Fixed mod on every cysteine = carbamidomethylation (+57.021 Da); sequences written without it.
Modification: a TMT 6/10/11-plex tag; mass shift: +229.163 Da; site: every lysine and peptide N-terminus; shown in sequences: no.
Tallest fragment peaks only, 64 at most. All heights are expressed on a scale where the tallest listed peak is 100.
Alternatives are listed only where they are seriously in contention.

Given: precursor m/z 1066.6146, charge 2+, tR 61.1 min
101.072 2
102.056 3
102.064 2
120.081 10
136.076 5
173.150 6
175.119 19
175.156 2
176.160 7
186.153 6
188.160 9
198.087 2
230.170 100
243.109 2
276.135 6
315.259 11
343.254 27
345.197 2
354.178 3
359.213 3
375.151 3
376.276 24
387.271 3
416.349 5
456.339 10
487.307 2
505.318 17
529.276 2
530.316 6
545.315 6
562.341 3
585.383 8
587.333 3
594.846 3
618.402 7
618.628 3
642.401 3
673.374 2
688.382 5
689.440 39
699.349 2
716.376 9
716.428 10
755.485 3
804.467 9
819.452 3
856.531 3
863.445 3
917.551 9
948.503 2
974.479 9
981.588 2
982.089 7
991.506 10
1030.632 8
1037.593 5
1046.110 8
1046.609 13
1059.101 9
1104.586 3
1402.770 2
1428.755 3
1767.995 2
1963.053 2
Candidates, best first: {"LIEGLTFQGLDSLEVLR": "firm"}
Modifications: only the fixed ones
Calculated monoisotopic mass: 2131.2092 Da
Precursor mass error: +2.6 ppm
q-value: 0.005
Source protein: Leucine-rich repeats and immunoglobulin-like domains protein 1 (Lrig1, P70193)
Position in protein: 227-243
Order not fixed by the main ion series: F7-D11, S12-E14, V15-L16
Assignments: 175.119 [y1], 387.271 [y3], 716.428 [y6], 343.254 [b1], 456.339 [b2], 585.383 [b3], 642.401 [b4], 755.485 [b5], 856.531 [b6], 315.259 [a1], 101.072 [imm(Q)], 102.056 [imm(E)], 120.081 [imm(F)], 230.170 [whole tag]

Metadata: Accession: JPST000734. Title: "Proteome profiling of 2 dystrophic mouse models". The specimen is from Mus musculus. The protease here was trypsin. Acquisition details: instrument Q Exactive, fragmentation HCD.